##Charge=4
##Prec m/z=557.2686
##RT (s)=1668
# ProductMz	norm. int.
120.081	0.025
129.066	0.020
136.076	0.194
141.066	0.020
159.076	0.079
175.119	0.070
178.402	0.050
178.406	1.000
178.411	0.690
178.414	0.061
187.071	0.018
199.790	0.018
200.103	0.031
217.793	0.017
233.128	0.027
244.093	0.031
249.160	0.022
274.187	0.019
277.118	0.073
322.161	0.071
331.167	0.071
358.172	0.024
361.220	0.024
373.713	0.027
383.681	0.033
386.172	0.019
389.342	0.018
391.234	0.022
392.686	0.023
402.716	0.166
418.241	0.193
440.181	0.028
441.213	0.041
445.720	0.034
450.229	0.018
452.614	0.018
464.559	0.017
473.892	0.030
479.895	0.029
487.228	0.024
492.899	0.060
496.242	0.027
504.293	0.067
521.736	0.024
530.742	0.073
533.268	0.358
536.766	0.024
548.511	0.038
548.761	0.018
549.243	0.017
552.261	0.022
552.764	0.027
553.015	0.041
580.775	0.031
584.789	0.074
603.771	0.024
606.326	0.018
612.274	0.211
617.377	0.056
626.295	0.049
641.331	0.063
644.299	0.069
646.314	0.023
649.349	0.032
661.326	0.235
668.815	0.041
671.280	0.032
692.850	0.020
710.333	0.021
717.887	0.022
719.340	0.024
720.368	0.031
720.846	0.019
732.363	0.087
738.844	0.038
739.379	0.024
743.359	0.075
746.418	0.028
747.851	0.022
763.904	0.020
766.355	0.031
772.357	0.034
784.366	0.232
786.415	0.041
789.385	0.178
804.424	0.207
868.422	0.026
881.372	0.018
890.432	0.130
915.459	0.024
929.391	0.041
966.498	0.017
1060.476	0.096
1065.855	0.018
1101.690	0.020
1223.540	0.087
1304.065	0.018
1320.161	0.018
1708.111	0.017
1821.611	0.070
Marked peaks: 175.119 (y1 +R), 274.187 (y2 +V), 361.220 (y3 +S), 418.241 (y4 +G), 533.268 (y5 +D), 661.326 (y6 +Q), 331.167 (y6^2+), 732.363 (y7 +A), 789.385 (y8 +G), 890.432 (y9 +T), 445.720 (y9^2+), 671.280 (b6), 784.366 (b7 +L), 392.686 (b7^2+), 1060.476 (b9 +P(ox)Y), 530.742 (b9^2+), 1223.540 (b10 +Y), 612.274 (b10^2+), 668.815 (b11^2+ +L), 719.340 (b12^2+ +T), 747.851 (b13^2+ +G), 644.299 (y6-NH3), 322.161 (y6-H2O^2+), 358.172 (y7-NH3^2+), 772.357 (y8-NH3), 720.368 (b7-CH4SO), 766.355 (b7-H2O), 383.681 (b7-H2O^2+), 521.736 (b9-H2O^2+), 710.333 (b12-H2O^2+), 738.844 (b13-H2O^2+), 552.764 (parent-H2O^4+), 553.015 (parent-NH3^4+), 129.066 (internal GA), 141.066 (internal TG-H2O), 159.076 (internal TG), 200.103 (internal AQ), 244.093 (internal QD), 277.118 (internal P(ox)Y), 440.181 (internal P(ox)YY), 136.076 (Imm-Y)
Proposed peptides: {"M(ox)TSHPTLP(ox)YYLTGAQDGSVR": "45%", "MTSHP(ox)TLP(ox)YYLTGAQDGSVR": "15%", "MTSH(ox)PTLP(ox)YYLTGAQDGSVR": "10%"}
Too few site-determining ions to place the modification firmly.
Measured neutral mass: 2225.045 Da

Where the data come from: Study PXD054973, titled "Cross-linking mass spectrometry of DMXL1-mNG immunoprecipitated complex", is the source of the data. Biological source: Homo sapiens. Recorded for this sample: strain: U2OS; material: cells; genotype: DMXL1-mNeonGreen tagged; extract: anti-mNeonGreen immunoprecipitate, DSSO cross-linked peptides. Proteolytic enzyme: trypsin. Spectra were recorded on Orbitrap Fusion Lumos using HCD fragmentation.